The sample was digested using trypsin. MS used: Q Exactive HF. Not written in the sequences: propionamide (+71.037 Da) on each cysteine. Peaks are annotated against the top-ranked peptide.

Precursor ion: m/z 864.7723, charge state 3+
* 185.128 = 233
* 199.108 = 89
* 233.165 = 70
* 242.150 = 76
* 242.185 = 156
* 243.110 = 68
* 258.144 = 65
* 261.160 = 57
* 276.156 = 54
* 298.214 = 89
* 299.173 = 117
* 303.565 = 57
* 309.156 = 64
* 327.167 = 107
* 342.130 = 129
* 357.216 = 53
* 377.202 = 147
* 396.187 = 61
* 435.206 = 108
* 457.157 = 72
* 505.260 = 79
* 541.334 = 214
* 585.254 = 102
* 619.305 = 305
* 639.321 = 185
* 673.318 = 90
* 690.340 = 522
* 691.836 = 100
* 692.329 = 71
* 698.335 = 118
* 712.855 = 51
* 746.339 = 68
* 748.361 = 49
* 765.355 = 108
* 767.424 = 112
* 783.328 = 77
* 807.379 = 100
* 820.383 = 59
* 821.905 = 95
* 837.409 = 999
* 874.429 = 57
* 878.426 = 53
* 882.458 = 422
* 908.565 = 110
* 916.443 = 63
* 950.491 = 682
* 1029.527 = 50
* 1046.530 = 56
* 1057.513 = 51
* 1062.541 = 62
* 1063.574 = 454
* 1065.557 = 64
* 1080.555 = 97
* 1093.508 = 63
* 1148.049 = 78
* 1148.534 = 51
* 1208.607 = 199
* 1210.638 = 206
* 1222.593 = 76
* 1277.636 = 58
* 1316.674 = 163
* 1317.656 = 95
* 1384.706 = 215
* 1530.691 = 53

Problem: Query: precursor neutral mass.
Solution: Applying (m/z − 1.00728) × 3 yields 2591.295 Da.

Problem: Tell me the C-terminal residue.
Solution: Lysine, i.e. K.

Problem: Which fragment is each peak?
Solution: b2 185.128, internal-PT 199.108, internal-FL-CO 233.165, internal-LK 242.185, internal-NQ 243.110, y2-H2O 258.144, internal-FL 261.160, y2 276.156, b3 298.214, internal-PTQ-H2O 309.156, internal-PTQ 327.167, internal-DPE 342.130, y3 377.202, internal-CFL 435.206, internal-DPED 457.157, y4 505.260, b5 541.334, y5 619.305, y6-NH3 673.318, y6 690.340, b12++ 691.836, y12-NH3++ 748.361, b13++ 765.355, b7 767.424, y7-NH3 820.383, b14++ 821.905, y7 837.409, b8 882.458, y8 950.491, b10-H2O 1062.541, y9 1063.574, b10 1080.555, y19++ 1148.049, b11 1208.607, y10 1210.638, y11 1384.706

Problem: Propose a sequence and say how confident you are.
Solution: AILKDPEDPTQCFLLFANQTEK (almost certain)

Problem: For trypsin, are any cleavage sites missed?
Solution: Missed cleavages: 1; C-terminal to K4.

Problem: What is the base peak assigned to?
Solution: Identity of m/z 837.409: y7 - the last 7 residues (FANQTEK), charge 1+.

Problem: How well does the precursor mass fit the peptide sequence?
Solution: Against the calculated m/z of 864.7720, the error is +0.4 ppm.

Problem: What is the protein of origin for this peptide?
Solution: NADH-cytochrome b5 reductase 1 (CYB5R1, Q3MHW9), residues 197 to 218.